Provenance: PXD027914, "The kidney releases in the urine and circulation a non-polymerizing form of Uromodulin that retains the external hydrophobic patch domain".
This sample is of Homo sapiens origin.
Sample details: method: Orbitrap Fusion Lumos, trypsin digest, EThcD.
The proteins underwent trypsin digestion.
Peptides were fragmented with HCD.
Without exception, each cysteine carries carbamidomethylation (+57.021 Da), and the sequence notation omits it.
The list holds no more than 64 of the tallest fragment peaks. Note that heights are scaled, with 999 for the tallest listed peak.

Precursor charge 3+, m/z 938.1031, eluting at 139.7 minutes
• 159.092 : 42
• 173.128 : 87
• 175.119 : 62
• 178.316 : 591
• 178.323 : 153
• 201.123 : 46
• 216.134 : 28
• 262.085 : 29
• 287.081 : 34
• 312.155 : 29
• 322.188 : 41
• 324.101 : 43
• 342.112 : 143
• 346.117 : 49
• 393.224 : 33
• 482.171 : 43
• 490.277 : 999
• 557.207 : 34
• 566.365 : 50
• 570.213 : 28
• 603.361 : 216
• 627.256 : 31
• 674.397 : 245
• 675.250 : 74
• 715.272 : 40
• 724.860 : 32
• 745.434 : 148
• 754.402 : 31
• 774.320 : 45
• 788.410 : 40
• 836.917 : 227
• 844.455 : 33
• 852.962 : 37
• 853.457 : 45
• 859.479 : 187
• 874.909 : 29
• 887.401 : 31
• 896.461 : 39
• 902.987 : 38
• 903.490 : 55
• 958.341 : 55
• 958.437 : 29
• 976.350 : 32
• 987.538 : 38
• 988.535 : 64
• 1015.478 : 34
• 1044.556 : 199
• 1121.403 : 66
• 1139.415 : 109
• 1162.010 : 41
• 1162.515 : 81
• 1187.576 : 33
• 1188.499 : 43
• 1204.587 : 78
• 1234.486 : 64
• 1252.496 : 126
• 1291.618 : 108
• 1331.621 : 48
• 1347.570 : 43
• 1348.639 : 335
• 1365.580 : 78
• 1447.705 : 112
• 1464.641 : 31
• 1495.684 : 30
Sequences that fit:
- FDFM[Oxidation]GTCTYLLVGSCGQNAALPAFR	firm, 99%
Mods: oxidation on M4 | Molecular formula: C124H186N32O37S3 | Theoretical neutral mass: 2811.2819 Da | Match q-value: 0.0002 | Taxon: Homo sapiens | Observed mass: 2811.287 Da
Assignments:
175.119 → y1
322.188 → y2
393.224 → y3
490.277 → y4
603.361 → y5
674.397 → y6
745.434 → y7
859.479 → y8
987.538 → y9
1044.556 → y10
1204.587 → y11
1291.618 → y12
1348.639 → y13
1447.705 → y14
557.207 → b4
715.272 → b6
976.350 → b8
1139.415 → b9
1252.496 → b10
1365.580 → b11
1464.641 → b12
1331.621 → y13-NH3
958.341 → b8-H2O
1121.403 → b9-H2O
1188.499 → b10-CH4SO
1234.486 → b10-H2O
1347.570 → b11-H2O
262.085 → internal TC
346.117 → internal CGQ